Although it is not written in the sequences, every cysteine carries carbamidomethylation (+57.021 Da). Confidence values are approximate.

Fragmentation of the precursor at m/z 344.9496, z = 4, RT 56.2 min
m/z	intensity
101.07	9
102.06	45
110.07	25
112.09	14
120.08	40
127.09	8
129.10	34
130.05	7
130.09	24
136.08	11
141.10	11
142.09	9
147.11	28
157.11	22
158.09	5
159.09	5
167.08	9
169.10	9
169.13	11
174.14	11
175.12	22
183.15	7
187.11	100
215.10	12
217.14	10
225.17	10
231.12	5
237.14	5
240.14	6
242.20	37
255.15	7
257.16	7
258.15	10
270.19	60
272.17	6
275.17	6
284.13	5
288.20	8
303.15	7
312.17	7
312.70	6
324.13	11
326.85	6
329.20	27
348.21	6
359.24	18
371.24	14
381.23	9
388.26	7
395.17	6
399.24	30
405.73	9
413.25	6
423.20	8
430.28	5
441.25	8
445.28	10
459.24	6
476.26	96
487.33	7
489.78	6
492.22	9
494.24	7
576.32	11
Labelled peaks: 147.11 y1 +K, 275.17 y2 +Q, 388.26 y3 +L, 487.33 y4 +V, 312.70 y5^2 +H, 348.21 y6^2 +A, 405.73 y7^2 +D, 441.25 y8^2 +A, 489.78 y9^2 +P, 326.85 y9^3, 270.19 b2 +RI, 399.24 b3 +E, 129.10 y1-H2O, 130.09 y1-NH3, 257.16 y2-H2O, 258.15 y2-NH3, 127.09 b2-NH3^2, 381.23 b3-H2O, 240.14 b4-NH3^2, 242.20 a2, 371.24 a3, 284.13 int(PAD), 324.13 int(DAH), 395.17 int(ADAH), 423.20 int(DAHV), 492.22 int(PADAH), 101.07 imm. Q, 102.06 imm. E, 110.07 imm. H, 112.09 imm. R-NH3
Match: RIEPADAHVLQK (0.99)
Modifications: none; Formula: C60H101N19O18; Precursor mass error: +8.8 ppm; Bond coverage: 10 of 11; Protein match: N-alpha-acetyltransferase 50 (NAA50, Q9GZZ1); Protein positions: 141-152; Species: Homo sapiens; Stretches of unproven order: R1-I2

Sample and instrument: The sample material stems from Homo sapiens. Sample conditions: material: cell line; strain: IOSE397. The peptides result from digestion with trypsin. Method used for fragmentation: HCD.